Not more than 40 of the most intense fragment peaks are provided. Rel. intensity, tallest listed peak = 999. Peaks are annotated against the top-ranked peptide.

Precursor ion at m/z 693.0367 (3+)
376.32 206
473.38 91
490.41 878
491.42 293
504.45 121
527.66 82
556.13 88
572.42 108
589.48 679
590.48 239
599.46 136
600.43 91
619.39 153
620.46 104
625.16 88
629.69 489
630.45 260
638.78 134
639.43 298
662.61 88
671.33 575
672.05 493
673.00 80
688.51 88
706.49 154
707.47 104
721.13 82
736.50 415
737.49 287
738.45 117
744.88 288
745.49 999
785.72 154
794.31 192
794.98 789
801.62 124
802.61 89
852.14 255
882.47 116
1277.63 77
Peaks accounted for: y1 376.32, y2 490.41, y3 589.48, y4 688.51, y5 801.62, b5 619.39, b11++ 638.78, b13++ 744.88, y2-NH3 473.38, y3-NH3 572.42, y11-H2O++ 721.13, y2 isotope 491.42, y3 isotope 590.48
What it could be:
#1 FDAERPVDC[Carbamidomethyl]SVIVVNK[TMT6plex]: probable
PTMs: carbamidomethylation on C9 and a TMT 6/10/11-plex tag on K16
Chemical formula: C88[13C]4H150N23[15N]O28S
Precursor mass error: +0.3 ppm
Intensity explained: 33%
Protein match: Nuclear receptor coactivator 5 (NCOA5, Q9HCD5)
Neutral mass: 2076.088 Da
Residues whose order the peaks leave open: F1-R5, P6-V11

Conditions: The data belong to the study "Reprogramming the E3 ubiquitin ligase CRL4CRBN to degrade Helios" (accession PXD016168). Source organism: Homo sapiens. Sample details: run type: fraction series; strain: Jurkat; material: cells; health: T-cell acute lymphoblastic leukemia cell line; time: 4 hours; tmt channels: vehicle (DMSO) x3, ALV1 1 µM, ALV2 1 µM; fraction: 21. The proteins had been digested by trypsin. Fragmentation by CID; spectra measured on Orbitrap Fusion Lumos. Fragment m/z values are accurate only to about 0.5.